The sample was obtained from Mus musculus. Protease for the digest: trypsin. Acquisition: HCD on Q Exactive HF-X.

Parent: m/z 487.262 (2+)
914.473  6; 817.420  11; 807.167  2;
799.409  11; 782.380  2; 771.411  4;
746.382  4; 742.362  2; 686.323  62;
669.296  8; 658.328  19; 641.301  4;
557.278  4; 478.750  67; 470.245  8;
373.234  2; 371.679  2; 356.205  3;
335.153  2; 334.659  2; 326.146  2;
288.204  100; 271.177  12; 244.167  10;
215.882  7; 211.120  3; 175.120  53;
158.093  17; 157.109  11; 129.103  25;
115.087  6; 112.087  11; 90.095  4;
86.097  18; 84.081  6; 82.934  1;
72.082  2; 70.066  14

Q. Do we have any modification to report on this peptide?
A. No, nothing to report.

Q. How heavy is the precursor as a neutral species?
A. Neutral mass = 2 × (m/z − 1.00728) = 972.509 Da.

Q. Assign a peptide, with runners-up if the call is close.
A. RAQNSELR
How sure: almost certain, 99%

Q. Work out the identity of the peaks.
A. y(1) = 175.120; y(2) = 288.204; y(6) = 746.382; y(7) = 817.420; b(3) = 356.205; b(4) = 470.245; b(5) = 557.278; b(6) = 686.323; b(7) = 799.409; y(1)-H2O = 157.109; y(1)-NH3 = 158.093; y(2)-NH3 = 271.177; b(2)-NH3 = 211.120; b(6)-NH3 = 669.296; b(6)-H2O^2 = 334.659; b(6)-NH3^2 = 335.153; b(7)-NH3 = 782.380; a(6) = 658.328; a(7) = 771.411; parent-NH3^2 = 478.750; immonium L/I = 86.097; immonium R-NH3 = 112.087

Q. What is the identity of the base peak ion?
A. The ion observed at m/z 288.204 is y(2). It represents the last 2 residues (LR), charge 1+.